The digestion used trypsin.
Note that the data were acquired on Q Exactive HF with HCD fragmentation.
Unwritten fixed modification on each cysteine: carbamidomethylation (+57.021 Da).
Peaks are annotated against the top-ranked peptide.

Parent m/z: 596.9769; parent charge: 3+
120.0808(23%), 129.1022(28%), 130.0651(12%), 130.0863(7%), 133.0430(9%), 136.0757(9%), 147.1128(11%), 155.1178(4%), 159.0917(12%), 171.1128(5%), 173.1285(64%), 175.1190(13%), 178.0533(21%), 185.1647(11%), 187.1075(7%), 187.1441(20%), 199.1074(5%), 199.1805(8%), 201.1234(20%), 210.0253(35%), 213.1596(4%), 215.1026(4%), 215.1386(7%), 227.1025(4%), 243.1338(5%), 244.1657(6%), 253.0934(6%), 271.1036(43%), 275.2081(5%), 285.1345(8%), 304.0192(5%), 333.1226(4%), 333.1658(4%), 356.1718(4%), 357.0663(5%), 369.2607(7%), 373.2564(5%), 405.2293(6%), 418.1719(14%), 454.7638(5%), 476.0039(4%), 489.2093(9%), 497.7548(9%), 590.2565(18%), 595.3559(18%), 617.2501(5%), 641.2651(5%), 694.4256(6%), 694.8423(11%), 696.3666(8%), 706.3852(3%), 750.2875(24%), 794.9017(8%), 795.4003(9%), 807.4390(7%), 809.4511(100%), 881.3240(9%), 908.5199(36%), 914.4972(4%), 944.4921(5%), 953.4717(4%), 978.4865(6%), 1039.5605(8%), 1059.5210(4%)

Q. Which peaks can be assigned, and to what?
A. y1 +R at 175.1190, y3 +VV at 373.2564, y6 +FAD at 706.3852, y7 +T at 807.4390, y8 +H at 944.4921, y9 +D at 1059.5210, y12++ +SLE at 694.8423, y14++ +TV at 794.9017, b2 +TV at 201.1234, a2 at 173.1285, imm. F at 120.0808, y14++ isotope at 795.4003

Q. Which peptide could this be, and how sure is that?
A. TVTVSLEDHTFADVVR
Posterior probability: 99%
Also possible: none

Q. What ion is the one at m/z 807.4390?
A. You are looking at y7 at m/z 807.4390, which corresponds to the last 7 residues (TFADVVR), charge 1+.

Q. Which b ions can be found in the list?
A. b2.

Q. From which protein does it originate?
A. Protein O-linked-mannose beta-1,4-N-acetylglucosaminyltransferase 2 (POMGNT2, Q8NAT1), residues 318 to 333.